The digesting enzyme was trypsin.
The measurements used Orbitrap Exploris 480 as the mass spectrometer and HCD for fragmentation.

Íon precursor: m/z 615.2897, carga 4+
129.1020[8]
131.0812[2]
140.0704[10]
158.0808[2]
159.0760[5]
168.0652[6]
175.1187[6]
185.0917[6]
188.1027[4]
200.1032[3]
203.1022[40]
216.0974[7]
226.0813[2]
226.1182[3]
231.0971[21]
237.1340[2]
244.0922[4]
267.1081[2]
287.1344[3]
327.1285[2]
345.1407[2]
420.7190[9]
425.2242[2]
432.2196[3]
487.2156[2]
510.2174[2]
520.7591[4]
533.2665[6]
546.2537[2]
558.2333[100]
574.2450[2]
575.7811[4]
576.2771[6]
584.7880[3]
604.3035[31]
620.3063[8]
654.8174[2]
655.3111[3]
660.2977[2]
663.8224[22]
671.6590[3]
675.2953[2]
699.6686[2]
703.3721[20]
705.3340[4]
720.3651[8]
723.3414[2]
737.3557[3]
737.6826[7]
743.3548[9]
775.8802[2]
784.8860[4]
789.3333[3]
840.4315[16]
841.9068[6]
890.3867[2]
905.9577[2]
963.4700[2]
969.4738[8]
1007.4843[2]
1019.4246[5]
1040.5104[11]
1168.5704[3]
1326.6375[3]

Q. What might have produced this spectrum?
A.
1. TENTSDKNELSAQAEHVATQER (99%)

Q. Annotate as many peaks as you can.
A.
  175.1187 y1
  432.2196 y3
  533.2665 y4
  604.3035 y5
  703.3721 y6
  840.4315 y7
  420.7190 y7^2
  969.4738 y8
  1040.5104 y9
  520.7591 y9^2
  1168.5704 y10
  584.7880 y10^2
  620.3063 y11^2
  1326.6375 y12
  663.8224 y12^2
  720.3651 y13^2
  784.8860 y14^2
  841.9068 y15^2
  905.9577 y16^2
  963.4700 y17^2
  671.6590 y18^3
  705.3340 y19^3
  743.3548 y20^3
  231.0971 b2
  345.1407 b3
  890.3867 b8
  1019.4246 b9
  510.2174 b9^2
  287.1344 y2-NH3
  575.7811 y10-H2O^2
  576.2771 y10-NH3^2
  654.8174 y12-H2O^2
  655.3111 y12-NH3^2
  775.8802 y14-H2O^2
  327.1285 b3-H2O
  203.1022 a2
  131.0812 int SA-CO
  159.0760 int SA
  188.1027 int NT-CO
  200.1032 int AQ
  216.0974 int NT
  226.0813 int EN-H2O
  237.1340 int HV
  244.0922 int EN
  267.1081 int EH
  487.2156 int DKNE

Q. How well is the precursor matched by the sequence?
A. The expected m/z is 615.2915, making the error -2.9 ppm.